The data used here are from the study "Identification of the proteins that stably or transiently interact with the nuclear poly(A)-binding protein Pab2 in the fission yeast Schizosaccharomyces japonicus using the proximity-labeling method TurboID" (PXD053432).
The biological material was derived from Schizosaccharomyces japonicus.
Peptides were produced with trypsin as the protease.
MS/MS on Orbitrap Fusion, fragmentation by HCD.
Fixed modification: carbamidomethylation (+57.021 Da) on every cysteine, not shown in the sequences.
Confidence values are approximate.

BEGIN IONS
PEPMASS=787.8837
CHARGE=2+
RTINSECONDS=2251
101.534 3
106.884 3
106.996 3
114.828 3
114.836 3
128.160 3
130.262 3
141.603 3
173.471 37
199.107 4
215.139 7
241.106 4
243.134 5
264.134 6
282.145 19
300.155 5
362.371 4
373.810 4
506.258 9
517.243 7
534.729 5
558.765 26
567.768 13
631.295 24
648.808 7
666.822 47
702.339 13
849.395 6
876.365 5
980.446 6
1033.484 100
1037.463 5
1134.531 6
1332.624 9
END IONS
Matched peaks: 199.107 is int. PT; 215.139 is a2; 243.134 is b2; 282.145 is int. PTT-H2O; 300.155 is int. PTT; 517.243 is y9²⁺; 558.765 is y10-H2O²⁺; 567.768 is y10²⁺; 631.295 is y5; 666.822 is y12²⁺; 702.339 is y6; 849.395 is y7; 1033.484 is y9; 1134.531 is y10; 1332.624 is y12
Peptide call: ELPTTPSFAPEEEK
Assignment confidence: 90%
Also possible: none
Modified residues: none
Explained intensity: 71%
Bond coverage: 6 of 13
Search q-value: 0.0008
Order not shown by the fragments: E1-L2, P3-T4, P6-S7, P10-K14